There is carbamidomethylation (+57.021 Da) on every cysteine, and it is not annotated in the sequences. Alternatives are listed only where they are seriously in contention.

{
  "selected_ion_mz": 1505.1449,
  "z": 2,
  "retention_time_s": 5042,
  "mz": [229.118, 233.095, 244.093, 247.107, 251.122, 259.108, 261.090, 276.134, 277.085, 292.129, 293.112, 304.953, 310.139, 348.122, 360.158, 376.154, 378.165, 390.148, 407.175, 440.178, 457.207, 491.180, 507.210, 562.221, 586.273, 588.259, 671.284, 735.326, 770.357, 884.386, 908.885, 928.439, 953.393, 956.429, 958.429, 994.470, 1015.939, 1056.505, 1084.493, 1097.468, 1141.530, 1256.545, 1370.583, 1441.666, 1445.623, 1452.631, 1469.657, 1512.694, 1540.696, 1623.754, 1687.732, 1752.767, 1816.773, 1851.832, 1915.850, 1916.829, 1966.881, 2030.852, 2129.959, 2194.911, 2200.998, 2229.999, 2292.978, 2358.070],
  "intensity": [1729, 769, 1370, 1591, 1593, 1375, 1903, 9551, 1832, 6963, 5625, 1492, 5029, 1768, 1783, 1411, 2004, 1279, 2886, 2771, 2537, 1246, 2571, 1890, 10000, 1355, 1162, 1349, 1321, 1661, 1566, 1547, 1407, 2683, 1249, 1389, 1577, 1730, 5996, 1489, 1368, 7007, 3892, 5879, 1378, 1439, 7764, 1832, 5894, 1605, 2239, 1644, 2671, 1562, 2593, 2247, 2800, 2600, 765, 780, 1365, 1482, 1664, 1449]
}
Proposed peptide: NEWRPSWQGDNVAM[Oxidation]EVDYVEMFQY
Chance of being right: 99%
Other contenders: none close
Calculated monoisotopic mass: 3008.2745 Da
Explained intensity: 82%
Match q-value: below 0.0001
Protein match: GH16 domain-containing protein (DPMN_188878, A0A9D4DRI8)
Protein positions: 450-473
Taxon: Dreissena polymorpha
Observed mass: 3008.275 Da
Residues the ladder does not order: N1-E2, W3-R4, P5-S6, E20-M21, Q23-Y24
Identified fragments:
229.118 → EV internal
233.095 → EM-CO internal
244.093 → b2+
261.090 → EM internal
276.134 → FQ internal
277.085 → M[Oxidation]E internal
292.129 → y2-H2O+
293.112 → y2-NH3+
310.139 → y2+
348.122 → AM[Oxidation]E internal
360.158 → VEM internal
376.154 → M[Oxidation]EV internal
378.165 → VDY internal
407.175 → MFQ internal
440.178 → y3-NH3+
457.207 → y3+
491.180 → M[Oxidation]EVD internal
507.210 → EVDY internal
586.273 → b4+
735.326 → b12++
770.357 → b6+
908.885 → b15++
928.439 → a7+
956.429 → b7+
958.429 → b16++
1015.939 → b17++
1056.505 → a8+
1084.493 → b8+
1097.468 → b18++
1141.530 → b9+
1256.545 → b10+
1370.583 → b11+
1441.666 → a12+
1452.631 → b12-NH3+
1469.657 → b12+
1512.694 → a13+
1540.696 → b13+
1687.732 → b14+
1752.767 → b15-CH4SO+
1816.773 → b15+
1851.832 → b16-CH4SO+
1915.850 → b16+
2030.852 → b17+
2292.978 → b19+

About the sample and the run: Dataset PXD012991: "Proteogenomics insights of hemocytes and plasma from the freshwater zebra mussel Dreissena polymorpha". The material is from Dreissena polymorpha. Peptides were generated by digestion with trypsin. Tandem mass spectra were obtained on Q Exactive.